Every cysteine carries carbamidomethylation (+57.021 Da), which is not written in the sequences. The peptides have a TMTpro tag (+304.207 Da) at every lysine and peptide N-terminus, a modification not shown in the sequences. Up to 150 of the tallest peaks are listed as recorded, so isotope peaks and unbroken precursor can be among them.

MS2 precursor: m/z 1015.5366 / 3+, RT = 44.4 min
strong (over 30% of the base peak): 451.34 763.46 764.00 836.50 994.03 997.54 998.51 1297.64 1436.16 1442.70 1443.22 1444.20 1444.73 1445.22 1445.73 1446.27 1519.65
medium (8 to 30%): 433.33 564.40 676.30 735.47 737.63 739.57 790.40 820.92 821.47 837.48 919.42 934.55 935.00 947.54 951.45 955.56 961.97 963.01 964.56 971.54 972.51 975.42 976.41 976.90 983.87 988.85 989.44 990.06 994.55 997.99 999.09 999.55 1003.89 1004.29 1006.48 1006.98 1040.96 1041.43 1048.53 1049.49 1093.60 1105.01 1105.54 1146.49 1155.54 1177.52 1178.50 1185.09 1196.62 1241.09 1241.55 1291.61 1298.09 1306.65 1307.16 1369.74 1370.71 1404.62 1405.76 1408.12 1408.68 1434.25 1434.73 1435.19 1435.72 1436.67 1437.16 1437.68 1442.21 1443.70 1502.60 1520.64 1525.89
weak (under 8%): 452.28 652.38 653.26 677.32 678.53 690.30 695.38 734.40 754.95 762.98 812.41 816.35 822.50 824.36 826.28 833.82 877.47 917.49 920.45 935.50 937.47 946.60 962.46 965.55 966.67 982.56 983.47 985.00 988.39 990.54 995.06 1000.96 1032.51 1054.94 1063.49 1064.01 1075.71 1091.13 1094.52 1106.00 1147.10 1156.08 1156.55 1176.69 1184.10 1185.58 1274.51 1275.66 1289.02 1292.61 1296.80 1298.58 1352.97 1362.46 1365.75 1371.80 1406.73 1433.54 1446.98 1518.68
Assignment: QNENEEENLDKEQTGNLK, 99%
Modified residues: only the fixed ones | Theoretical neutral mass: 3043.5880 Da | Error: -0.0 ppm | Matched intensity: 31% | Bond coverage: 16 of 17 | Organism: Homo sapiens
Fragment assignments:
b1 or y1-18	433.33
y1	451.34
y1 iso1	452.28
y2	564.40
b3	676.30
b3 iso1	677.32
y3	678.53
y4	735.47
y8^2	763.46
b4	790.40
y9^2	820.92
y5	836.50
y5 iso1	837.48
y10^2	877.47
b5	919.42
b5 iso1	920.45
y11^2	934.55
y6-18	946.60
y6-17	947.54
y6	964.56
y6 iso1	965.55
b11^2	976.41
b12^2	1040.96
b6	1048.53
b6 iso1	1049.49
y7	1093.60
y7 iso1	1094.52
b13^2	1105.01
b14^2	1155.54
b7	1177.52
b7 iso1	1178.50
b15^2	1184.10
y15^2	1185.09
b8-17	1274.51
b8	1291.61
b8 iso1	1292.61
b17^2	1297.64
y17^2	1306.65
b9	1404.62
b9 iso1	1405.76
b10	1519.65
b10 iso1	1520.64
y8	1525.89

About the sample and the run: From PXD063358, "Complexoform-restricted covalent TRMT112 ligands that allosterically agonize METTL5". The biological source of the sample is Homo sapiens. Sample conditions: strain: Ramos; material: cells; extract: streptavidin enrichment of probe-labelled proteins (protein-directed ABPP); method: TMT multiplex, MS3, Orbitrap; multiplexed conditions: DMSO or competitors FWG-1A, FWG-1B, FWG-2A, FWG-2B (50 µM, 3 h) followed by alkyne probes FWG-3A, FWG-3B, FWG-4A, FWG-4B (10 µM, 1 h); fraction: 04. The proteins had been digested by trypsin. Fragmentation = CID. Fragment tolerance: 0.5 m/z.